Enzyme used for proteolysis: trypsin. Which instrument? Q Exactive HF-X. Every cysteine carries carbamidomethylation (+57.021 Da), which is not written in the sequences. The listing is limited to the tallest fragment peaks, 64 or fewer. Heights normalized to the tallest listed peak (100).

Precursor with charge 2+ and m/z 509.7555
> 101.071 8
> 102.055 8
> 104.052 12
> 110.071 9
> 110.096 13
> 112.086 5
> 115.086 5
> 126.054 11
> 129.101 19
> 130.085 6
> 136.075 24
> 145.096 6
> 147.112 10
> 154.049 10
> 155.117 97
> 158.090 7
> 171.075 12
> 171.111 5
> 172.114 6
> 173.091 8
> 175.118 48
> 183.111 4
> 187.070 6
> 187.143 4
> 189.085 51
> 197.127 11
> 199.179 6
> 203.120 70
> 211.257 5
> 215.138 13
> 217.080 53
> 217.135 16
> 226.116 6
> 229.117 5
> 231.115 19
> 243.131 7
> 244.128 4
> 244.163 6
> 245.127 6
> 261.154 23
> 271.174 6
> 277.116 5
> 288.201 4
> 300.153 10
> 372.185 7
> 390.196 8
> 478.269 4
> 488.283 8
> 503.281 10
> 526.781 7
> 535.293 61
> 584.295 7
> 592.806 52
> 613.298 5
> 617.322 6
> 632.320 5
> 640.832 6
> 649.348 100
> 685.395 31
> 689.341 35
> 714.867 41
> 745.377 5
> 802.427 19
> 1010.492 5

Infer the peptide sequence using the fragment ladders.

The precursor at m/z 509.7555 with charge 2+ has a neutral mass of 1017.496 Da.

y series, read from the C-terminus, starting from water plus a proton (19.018):
y1 147.112: +128.094 = K
y2 261.154: +114.042 = N
y3 390.196: +129.042 = E
y4 503.281: +113.085 = L/I
y5 632.320: +129.039 = E
y6 689.341: +57.021 = G
y7 802.427: +113.086 = L/I
Subtract the last y ion from the whole peptide (MH+): 216.08 = a gap that fits D + T, or E + S (order open)

Sequence with mass gaps: [216.08]LGELENK. Each L may be isoleucine.

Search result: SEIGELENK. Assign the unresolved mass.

Gap 216.08 -> SE (216.075)
Whole peptide: calculated 1017.498 Da, measured 1017.496.

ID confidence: 0.99
Explained peaks: 102.055 E immonium; 129.101 y1-H2O; 130.085 y1-NH3; 147.112 y1; 189.085 a2; 217.080 b2; 244.128 y2-NH3; 261.154 y2; 300.153 internal EIG; 372.185 y3-H2O; 390.196 y3; 503.281 y4; 632.320 y5; 689.341 y6; 802.427 y7